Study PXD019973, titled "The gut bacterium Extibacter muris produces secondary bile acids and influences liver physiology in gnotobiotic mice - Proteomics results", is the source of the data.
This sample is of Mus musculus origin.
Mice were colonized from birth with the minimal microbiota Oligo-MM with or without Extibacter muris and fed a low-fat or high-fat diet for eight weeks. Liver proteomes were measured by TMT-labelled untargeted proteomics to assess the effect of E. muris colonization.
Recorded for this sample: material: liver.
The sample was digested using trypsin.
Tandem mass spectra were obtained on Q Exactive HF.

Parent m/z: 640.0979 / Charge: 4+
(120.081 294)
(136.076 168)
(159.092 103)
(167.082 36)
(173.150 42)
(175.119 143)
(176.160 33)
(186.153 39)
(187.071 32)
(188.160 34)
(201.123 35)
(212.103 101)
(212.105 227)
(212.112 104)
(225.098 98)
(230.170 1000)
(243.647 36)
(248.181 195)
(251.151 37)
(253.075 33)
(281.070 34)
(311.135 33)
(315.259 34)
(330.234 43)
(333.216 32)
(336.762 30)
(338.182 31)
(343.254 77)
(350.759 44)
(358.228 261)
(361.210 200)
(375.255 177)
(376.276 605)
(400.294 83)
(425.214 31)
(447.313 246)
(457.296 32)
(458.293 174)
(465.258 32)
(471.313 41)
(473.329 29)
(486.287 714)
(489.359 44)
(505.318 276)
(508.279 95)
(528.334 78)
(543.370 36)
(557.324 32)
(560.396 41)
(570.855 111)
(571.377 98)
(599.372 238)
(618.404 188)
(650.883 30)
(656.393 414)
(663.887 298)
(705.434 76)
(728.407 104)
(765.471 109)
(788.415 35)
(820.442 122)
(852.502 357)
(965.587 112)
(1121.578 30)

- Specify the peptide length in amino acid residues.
  Peptide length = 19 residues.

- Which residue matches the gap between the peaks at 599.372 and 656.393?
  A difference of 57.021 is observed; it matches glycine (G), residue mass 57.021.

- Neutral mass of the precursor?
  2556.362 Da, calculated as (m/z − 1.00728) × 4.

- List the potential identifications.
  (+229.16)-QQLGPNSGEVESHLSFLEK(+229.16)
Assignment confidence: 99%

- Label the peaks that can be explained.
  376.28 y1, 505.32 y2, 618.40 y3, 765.47 y4, 852.50 y5, 965.59 y6, 358.23 b1, 486.29 b2, 599.37 b3, 656.39 b4, 330.23 a1, 458.29 a2, 571.38 a3, 187.07 int(GE), 201.12 int(LS), 212.10 int(PN), 225.10 int(SH), 251.15 int(HL), 338.18 int(SHL), 425.21 int(SHLS), 120.08 immonium F, 230.17 cleaved tag

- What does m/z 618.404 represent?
  The peak at m/z 618.404 is the ion y3, which here means the last 3 residues (LEK), charge 1+.

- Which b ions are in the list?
  b1, b2, b3 and b4.